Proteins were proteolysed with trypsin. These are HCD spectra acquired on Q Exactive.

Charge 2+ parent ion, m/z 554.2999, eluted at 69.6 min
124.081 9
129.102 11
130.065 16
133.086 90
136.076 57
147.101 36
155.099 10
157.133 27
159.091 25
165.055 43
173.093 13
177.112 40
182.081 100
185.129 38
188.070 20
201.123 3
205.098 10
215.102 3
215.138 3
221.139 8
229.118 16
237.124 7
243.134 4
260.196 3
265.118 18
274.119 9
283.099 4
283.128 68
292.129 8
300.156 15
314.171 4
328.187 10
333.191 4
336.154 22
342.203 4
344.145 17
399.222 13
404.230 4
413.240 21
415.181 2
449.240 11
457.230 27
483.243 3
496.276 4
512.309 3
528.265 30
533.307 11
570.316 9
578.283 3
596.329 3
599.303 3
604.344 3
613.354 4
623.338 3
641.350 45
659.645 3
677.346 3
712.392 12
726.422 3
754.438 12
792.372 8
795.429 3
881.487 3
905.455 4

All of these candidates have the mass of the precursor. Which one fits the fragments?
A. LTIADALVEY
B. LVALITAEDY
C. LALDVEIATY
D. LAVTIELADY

C = LALDVEIATY.

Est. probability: 0.99
Peak assignments: 182.081 [y1+ +Y], 283.128 [y2+ +T], 185.129 [b2+ +LA], 413.240 [b4+ +LD], 512.309 [b5+ +V], 641.350 [b6+ +E], 754.438 [b7+ +I], 265.118 [y2-H2O+], 336.154 [y3-H2O+], 449.240 [y4-H2O+], 578.283 [y5-H2O+], 677.346 [y6-H2O+], 792.372 [y7-H2O+], 905.455 [y8-H2O+], 623.338 [b6-H2O+], 157.133 [a2+], 613.354 [a6+], 173.093 [int. AT], 201.123 [int. LD-CO], 215.102 [int. DV], 215.138 [int. EI-CO], 229.118 [int. LD], 243.134 [int. EI], 300.156 [int. ALD], 314.171 [int. EIA], 328.187 [int. LDV], 342.203 [int. VEI], 344.145 [int. DVE], 399.222 [int. ALDV], 457.230 [int. LDVE], 136.076 [immonium Y]